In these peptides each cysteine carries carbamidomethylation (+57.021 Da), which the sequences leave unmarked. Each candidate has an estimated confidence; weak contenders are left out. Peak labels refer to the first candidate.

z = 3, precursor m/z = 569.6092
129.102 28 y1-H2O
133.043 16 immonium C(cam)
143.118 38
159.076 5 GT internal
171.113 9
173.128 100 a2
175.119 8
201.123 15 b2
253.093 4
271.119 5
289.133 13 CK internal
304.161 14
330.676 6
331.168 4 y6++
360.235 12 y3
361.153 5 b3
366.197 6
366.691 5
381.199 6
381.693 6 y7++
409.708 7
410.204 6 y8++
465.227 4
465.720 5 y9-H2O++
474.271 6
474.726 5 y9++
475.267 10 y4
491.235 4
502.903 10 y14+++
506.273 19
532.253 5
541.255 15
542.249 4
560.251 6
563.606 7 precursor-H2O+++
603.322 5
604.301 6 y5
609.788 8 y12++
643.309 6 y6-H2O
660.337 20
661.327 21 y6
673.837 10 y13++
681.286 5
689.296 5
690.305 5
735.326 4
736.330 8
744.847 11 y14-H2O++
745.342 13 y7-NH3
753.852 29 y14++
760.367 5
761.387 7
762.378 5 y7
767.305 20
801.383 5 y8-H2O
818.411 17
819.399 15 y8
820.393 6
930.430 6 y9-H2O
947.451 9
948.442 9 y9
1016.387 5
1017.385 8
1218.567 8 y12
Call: SICKNGVEGTGEN[+0.9840]GRK
Probability correct: 0.90
Other possibilities: SICKN[+0.9840]GVEGTGENGRK (0.10)
Modifications: deamidation on N13; Elemental formula: C67H115N23O27S; Mass error: +0.2 ppm; Matched intensity: 57%; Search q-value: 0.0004; Protein's organism: Dicentrarchus labrax; Precursor neutral mass: 1705.806 Da; Residues the ladder does not order: S1-I2, N5-V7, G14-K16

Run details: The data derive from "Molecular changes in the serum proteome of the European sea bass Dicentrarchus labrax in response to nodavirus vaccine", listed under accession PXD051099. Biological source: Dicentrarchus labrax. Sample details: material: blood serum. Protease for the digest: trypsin. Note that the instrument was Orbitrap Exploris 480.